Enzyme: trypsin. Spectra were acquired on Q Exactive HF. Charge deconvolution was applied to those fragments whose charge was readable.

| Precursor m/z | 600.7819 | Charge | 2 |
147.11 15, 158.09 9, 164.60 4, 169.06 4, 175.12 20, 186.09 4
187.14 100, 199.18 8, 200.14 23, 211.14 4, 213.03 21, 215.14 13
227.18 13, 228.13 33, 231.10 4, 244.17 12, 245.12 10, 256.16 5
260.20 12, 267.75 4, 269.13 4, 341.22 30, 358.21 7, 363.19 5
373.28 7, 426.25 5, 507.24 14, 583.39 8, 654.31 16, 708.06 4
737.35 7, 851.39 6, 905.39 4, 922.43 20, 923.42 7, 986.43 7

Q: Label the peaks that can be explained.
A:
y1+ 147.11
y3+ 363.19
y5+ 507.24
y6+ 654.31
y9+ 986.43
b2+ 215.14
y7-CH4SO+ 737.35
y8-CH4SO+ 851.39
y9-CH4SO+ 922.43
a2+ 187.14

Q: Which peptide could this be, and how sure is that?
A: TIANM(+15.99)FGSSEK
Posterior probability: 99%
Lower-ranked matches: none

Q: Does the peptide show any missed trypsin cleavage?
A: No missed sites.

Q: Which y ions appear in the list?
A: y1, y3, y5, y6 and y9.

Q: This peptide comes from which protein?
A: Lymphoid-specific helicase (HELLS, Q9NRZ9), residues 487 to 497.

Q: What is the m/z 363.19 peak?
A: At m/z 363.19 the ion is y3+, which denotes the last 3 residues (SEK), charge 1+.